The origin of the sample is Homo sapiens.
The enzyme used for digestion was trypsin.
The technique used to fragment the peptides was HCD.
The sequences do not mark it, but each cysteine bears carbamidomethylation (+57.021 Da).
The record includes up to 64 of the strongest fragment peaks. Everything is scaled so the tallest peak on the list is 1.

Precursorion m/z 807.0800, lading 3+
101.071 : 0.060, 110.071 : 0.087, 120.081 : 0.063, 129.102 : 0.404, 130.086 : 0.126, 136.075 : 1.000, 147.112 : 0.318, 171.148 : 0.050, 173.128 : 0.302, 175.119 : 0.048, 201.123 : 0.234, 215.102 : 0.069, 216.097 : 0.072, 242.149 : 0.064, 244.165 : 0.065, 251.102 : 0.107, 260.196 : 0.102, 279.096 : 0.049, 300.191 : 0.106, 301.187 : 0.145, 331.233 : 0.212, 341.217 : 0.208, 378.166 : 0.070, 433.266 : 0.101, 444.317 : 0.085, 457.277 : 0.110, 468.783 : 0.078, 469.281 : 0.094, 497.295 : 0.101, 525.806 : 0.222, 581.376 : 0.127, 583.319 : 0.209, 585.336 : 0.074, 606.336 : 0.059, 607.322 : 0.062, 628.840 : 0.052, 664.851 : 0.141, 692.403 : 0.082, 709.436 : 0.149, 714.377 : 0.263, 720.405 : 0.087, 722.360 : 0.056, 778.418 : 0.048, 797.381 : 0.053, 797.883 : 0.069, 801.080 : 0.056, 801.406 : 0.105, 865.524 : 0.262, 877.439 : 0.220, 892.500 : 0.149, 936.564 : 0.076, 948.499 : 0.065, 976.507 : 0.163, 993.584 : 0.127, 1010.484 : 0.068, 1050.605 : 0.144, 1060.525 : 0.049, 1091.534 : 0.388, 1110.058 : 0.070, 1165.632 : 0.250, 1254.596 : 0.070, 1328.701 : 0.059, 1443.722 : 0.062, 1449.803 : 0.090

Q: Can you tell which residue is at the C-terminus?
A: Lysine, symbol K.

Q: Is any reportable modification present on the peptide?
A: Yes, the peptide carries deamidation on N11.

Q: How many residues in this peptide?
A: Peptide length = 22 residues.

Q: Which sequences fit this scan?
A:
* KSQIQEYVDYN[Deamidated]GGAGVQHIALK | 0.99

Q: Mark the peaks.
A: [(101.071, "Q immonium"), (110.071, "H immonium"), (129.102, "y1-H2O"), (130.086, "y1-NH3"), (136.075, "Y immonium"), (147.112, "y1"), (215.102, "VD internal"), (216.097, "SQ internal"), (242.149, "QI internal"), (251.102, "DY-CO internal"), (260.196, "y2"), (279.096, "DY internal"), (331.233, "y3"), (378.166, "YVD internal"), (433.266, "y8++"), (444.317, "y4"), (457.277, "b4"), (468.783, "y9++"), (497.295, "y10++"), (525.806, "y11++"), (581.376, "y5"), (583.319, "y12++"), (585.336, "b5"), (664.851, "y13++"), (692.403, "y6-NH3"), (709.436, "y6"), (714.377, "b6"), (722.360, "y14++"), (801.080, "parent-H2O+++"), (801.406, "parent-NH3+++"), (865.524, "y8"), (877.439, "b7"), (936.564, "y9"), (976.507, "b8"), (993.584, "y10"), (1050.605, "y11"), (1091.534, "b9"), (1165.632, "y12"), (1254.596, "b10"), (1328.701, "y13"), (1443.722, "y14")]

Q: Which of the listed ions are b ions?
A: b4, b5, b6, b7, b8, b9 and b10.